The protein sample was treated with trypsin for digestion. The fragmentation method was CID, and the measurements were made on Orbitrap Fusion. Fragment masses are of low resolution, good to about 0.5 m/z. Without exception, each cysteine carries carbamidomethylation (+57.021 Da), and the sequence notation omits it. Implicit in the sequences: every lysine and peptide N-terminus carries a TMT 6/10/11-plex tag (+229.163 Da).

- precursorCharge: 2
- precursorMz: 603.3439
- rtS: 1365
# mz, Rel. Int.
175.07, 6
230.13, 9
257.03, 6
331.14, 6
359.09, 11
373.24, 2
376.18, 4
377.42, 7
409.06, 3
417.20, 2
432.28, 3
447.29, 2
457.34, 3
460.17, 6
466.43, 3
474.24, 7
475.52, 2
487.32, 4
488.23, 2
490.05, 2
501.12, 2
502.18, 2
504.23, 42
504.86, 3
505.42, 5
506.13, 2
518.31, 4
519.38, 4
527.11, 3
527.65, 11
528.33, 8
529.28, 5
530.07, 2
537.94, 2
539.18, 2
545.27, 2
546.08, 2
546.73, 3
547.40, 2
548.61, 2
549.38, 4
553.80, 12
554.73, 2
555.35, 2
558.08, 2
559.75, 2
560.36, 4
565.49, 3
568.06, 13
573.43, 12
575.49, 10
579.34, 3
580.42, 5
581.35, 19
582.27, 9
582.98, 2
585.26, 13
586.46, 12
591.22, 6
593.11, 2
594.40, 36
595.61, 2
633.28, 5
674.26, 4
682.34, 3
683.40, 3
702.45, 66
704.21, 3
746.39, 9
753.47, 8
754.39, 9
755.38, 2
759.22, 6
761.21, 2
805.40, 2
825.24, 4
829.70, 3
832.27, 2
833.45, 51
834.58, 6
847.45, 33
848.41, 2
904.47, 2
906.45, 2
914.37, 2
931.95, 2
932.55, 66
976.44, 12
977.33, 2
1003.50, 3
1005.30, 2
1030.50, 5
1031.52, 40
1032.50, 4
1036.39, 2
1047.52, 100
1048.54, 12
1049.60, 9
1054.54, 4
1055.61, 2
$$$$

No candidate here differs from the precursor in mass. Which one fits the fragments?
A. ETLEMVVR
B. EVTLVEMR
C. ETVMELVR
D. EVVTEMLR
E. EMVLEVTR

The answer is ETLEMVVR, option A.

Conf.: high
Peak labels: 702.45 b4, 932.55 b6, 833.45 b5, 504.23 y4, 1031.52 b7, 594.40 parent-H2O++, 847.45 y7, 573.43 b3, 359.09 b1, 746.39 y6, 331.14 a1, 460.17 b2, 175.07 y1, 834.58 b5 isotope, 633.28 y5, 1032.50 b7 isotope, 487.32 y4-NH3, 1003.50 a7, 432.28 a2, 545.27 a3, 904.47 a6, 555.35 b3-H2O, 914.37 b6-H2O, 848.41 y7 isotope, 373.24 y3